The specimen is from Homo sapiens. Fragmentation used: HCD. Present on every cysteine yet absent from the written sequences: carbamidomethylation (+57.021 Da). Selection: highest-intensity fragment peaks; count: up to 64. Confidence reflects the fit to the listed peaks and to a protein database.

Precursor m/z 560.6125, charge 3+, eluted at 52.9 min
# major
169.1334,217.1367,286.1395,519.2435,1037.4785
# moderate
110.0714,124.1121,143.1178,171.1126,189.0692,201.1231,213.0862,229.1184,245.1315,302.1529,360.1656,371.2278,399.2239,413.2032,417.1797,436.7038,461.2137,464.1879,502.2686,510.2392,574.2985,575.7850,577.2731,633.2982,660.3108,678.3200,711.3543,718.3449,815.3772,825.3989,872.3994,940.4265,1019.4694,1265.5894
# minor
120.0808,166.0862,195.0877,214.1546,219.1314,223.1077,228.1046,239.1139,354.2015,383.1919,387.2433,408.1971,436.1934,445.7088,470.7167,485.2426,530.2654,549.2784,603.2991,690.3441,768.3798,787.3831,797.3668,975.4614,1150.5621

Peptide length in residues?
The peptide is 16 residues long.

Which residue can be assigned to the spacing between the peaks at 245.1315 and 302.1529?
The two peaks differ by 57.0214; this matches glycine (G), residue mass 57.0215.

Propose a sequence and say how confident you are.
IMGLDLPDGGHLTHGF
Confidence: 0.99

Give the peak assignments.
110.0714 imm(H), 120.0808 imm(F), 143.1178 internal-GL-28, 166.0862 y1, 171.1126 internal-GL, 189.0692 internal-MG, 195.0877 internal-GH, 201.1231 internal-LD-28, 213.0862 internal-PD, 217.1367 a2, 223.1077 y2, 229.1184 internal-LD, 239.1139 internal-TH, 245.1315 b2, 286.1395 internal-GLD, 302.1529 b3, 360.1656 y3, 383.1919 internal-LPDG, 399.2239 internal-GLDL, 413.2032 y8^2, 417.1797 internal-MGLD, 461.2137 y4, 464.1879 internal-PDGGH, 470.7167 y9^2, 502.2686 a5, 510.2392 y10-18^2, 519.2435 y10^2, 530.2654 b5, 574.2985 y5, 575.7850 y11^2, 577.2731 internal-PDGGHL, 633.2982 y12^2, 711.3543 y6, 718.3449 y14^2, 768.3798 y7, 825.3989 y8, 940.4265 y9, 1019.4694 y10-18, 1037.4785 y10, 1150.5621 y11, 1265.5894 y12

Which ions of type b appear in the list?
b2, b3 and b5.

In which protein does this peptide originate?
Serine hydroxymethyltransferase, cytosolic (SHMT1, P34896), residues 138 to 153.

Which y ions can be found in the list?
y1, y2, y3, y4, y5, y6, y7, y8, y9, y10, y11, y12 and y14.

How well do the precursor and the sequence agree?
The m/z calculates to 560.6119, so the error is +1.2 ppm.